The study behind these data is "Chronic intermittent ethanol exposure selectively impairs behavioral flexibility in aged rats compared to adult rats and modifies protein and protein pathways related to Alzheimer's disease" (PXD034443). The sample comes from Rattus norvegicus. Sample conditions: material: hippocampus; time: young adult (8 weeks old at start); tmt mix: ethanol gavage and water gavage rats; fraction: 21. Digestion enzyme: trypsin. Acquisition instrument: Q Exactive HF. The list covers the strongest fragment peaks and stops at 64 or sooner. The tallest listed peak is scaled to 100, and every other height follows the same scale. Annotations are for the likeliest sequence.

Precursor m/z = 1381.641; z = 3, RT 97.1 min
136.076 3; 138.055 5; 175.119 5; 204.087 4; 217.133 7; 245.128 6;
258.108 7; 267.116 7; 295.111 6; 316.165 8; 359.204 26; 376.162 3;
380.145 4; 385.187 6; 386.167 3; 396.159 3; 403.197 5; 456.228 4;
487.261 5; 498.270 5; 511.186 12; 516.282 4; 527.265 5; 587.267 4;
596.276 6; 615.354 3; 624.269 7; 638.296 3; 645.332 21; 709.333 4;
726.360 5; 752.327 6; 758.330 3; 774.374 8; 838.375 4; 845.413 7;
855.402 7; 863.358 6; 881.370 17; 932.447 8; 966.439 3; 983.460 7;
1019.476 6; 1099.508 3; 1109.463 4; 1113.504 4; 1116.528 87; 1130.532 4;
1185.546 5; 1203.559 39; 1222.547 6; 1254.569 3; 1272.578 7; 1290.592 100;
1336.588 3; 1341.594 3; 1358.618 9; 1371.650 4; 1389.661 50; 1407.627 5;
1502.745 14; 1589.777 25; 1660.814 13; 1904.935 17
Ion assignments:
m/z 175.119: y1
m/z 359.204: y3
m/z 487.261: y4
m/z 645.332: y6
m/z 774.374: y7
m/z 845.413: y8
m/z 932.447: y9
m/z 1019.476: y10
m/z 1116.528: y11
m/z 1203.559: y12
m/z 1290.592: y13
m/z 1389.661: y14
m/z 1502.745: y15
m/z 1589.777: y16
m/z 1660.814: y17
m/z 1904.935: y19
m/z 295.111: b2
m/z 396.159: b3
m/z 511.186: b4
m/z 624.269: b5
m/z 752.327: b6
m/z 881.370: b7
m/z 1109.463: b9
m/z 1222.547: b10
m/z 1336.588: b11
m/z 1407.627: b12
m/z 1099.508: y11-NH3
m/z 1185.546: y12-H2O
m/z 1272.578: y13-H2O
m/z 1371.650: y14-H2O
m/z 863.358: b7-H2O
m/z 267.116: a2
m/z 596.276: a5
m/z 217.133: int(PF-CO)
m/z 245.128: int(PF)
m/z 258.108: int(QE)
m/z 316.165: int(PFA)
m/z 376.162: int(FGGN)
m/z 380.145: int(YTD)
m/z 386.167: int(QEQ)
m/z 403.197: int(PFAS)
m/z 456.228: int(PMLN)
m/z 516.282: int(PFASL)
m/z 527.265: int(PMLNA)
m/z 615.354: int(PFASLV)
m/z 136.076: imm Y
First choice: MYTDIQEPMLNAAQEQFGGNPFASLVSSPSSAEGTQPSR (prob. 99%)
Calculated monoisotopic mass: 4141.8997 Da
Bond coverage: 26 of 38
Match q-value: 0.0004
Protein match: Ubiquilin-1 (Ubqln1, Q9JJP9)
Protein's organism: Rattus norvegicus
Observed mass: 4141.901 Da